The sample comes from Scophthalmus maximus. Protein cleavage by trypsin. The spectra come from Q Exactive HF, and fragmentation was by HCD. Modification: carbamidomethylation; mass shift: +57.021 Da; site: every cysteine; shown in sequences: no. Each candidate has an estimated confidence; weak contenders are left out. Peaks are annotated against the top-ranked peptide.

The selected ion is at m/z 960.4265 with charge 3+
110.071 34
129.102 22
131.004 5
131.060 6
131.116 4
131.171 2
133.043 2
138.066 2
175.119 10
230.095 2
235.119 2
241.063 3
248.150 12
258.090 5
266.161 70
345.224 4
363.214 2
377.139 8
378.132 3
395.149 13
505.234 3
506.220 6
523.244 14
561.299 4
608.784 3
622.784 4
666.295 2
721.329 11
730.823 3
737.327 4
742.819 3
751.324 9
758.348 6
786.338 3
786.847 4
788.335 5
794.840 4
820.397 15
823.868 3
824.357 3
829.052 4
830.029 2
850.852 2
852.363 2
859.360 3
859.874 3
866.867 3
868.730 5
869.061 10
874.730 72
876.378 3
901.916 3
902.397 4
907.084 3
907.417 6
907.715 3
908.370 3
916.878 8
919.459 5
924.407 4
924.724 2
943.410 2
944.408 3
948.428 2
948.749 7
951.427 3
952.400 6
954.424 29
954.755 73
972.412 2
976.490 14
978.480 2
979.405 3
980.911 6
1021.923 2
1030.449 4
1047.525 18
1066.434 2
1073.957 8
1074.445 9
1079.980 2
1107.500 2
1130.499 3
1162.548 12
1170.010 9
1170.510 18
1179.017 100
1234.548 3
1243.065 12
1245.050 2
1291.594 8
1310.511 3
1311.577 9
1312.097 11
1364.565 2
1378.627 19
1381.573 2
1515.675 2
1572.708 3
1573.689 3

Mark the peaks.
ion	m/z
y1 +R	175.119
y3 +AV	345.224
y5 +SE	561.299
y6 +C	721.329
y7 +V	820.397
y9 +GV	976.490
y10 +A	1047.525
y11 +D	1162.548
y12 +E	1291.594
y13 +S	1378.627
y14 +H	1515.675
y14^2+	758.348
y15 +G	1572.708
y15^2+	786.847
y16^2+ +C	866.867
y20^2+	1073.957
y21^2+ +L	1130.499
y22^2+ +P	1179.017
y23^2+ +K	1243.065
y24^2+ +H	1311.577
y24^3+	874.730
y25^3+ +P	907.084
b2 +CP	258.090
b3 +H	395.149
b4 +K	523.244
b12	1364.565
b13^2+ +H	751.324
b14^2+ +S	794.840
b15^2+ +E	859.360
b16^2+ +D	916.878
b17^2+ +A	952.400
b18^2+ +G	980.911
b19^2+ +V	1030.449
b20^2+ +V	1079.980
y18-17^2+	972.412
y22-18^2+	1170.010
y22-17^2+	1170.510
y23-17^2+	1234.548
b3-18	377.139
b4-18	505.234
b4-17	506.220
b13-17^2+	742.819
b14-17^2+	786.338
b15-17^2+	850.852
b16-17^2+	908.370
b19-17^2+	1021.923
a1	133.043
a2	230.095
precursor-18^3+	954.424
precursor-17^3+	954.755
internal-PH	235.119
internal-HK	266.161
internal-PHK	363.214
immonium H	110.071
y25^3+ isotope	907.417

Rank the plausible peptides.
{"CPHKPLGENNCGHSEDAGVVCSEAVR": 0.99}